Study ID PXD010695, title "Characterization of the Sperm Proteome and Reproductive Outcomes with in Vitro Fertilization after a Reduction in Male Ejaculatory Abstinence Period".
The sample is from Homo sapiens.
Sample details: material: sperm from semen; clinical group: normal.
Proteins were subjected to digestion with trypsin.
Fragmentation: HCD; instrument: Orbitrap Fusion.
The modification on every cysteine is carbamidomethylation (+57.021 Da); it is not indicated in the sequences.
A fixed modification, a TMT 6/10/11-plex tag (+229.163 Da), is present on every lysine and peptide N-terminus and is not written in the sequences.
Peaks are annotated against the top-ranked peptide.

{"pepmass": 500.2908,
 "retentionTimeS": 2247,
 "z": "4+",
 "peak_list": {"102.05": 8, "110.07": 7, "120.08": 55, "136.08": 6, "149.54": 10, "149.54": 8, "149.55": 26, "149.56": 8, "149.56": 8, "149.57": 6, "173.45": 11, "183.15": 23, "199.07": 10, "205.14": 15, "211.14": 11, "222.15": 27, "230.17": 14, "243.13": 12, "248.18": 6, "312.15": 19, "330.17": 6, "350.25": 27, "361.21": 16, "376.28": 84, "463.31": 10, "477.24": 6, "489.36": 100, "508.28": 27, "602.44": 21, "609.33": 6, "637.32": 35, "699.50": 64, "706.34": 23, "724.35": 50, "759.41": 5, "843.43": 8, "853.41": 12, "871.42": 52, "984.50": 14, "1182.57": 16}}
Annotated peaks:
- 376.28: y1 +K
- 489.36: y2 +L
- 602.44: y3 +L
- 699.50: y4 +P
- 350.25: y4²⁺
- 361.21: b1 +M
- 508.28: b2 +F
- 637.32: b3 +E
- 724.35: b4 +S
- 871.42: b5 +F
- 984.50: b6 +I
- 706.34: b4-H2O
- 853.41: b5-H2O
- 1182.57: b8-H2O
- 609.33: a3
- 843.43: a5
- 183.15: int. PL-CO
- 211.14: int. PL
- 243.13: int. IE
- 312.15: int. IES-H2O
- 330.17: int. IES
- 102.05: E immonium
- 120.08: F immonium
- 230.17: tag ion
First choice: MFESFIESVPLLK
Estimated confidence: very high, 99%
PTMs: only the fixed ones | Molecular formula: C89[13C]8H154N16[15N]2O24S | Calculated mass: 1997.1313 Da | Bond coverage: 10 of 12 | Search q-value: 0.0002 | From protein: cAMP-dependent protein kinase type II-alpha regulatory subunit (PRKAR2A, P13861) | Residues: 251-263 | Measured neutral mass: 1997.134 Da | Residues whose order the peaks leave open: E7-V9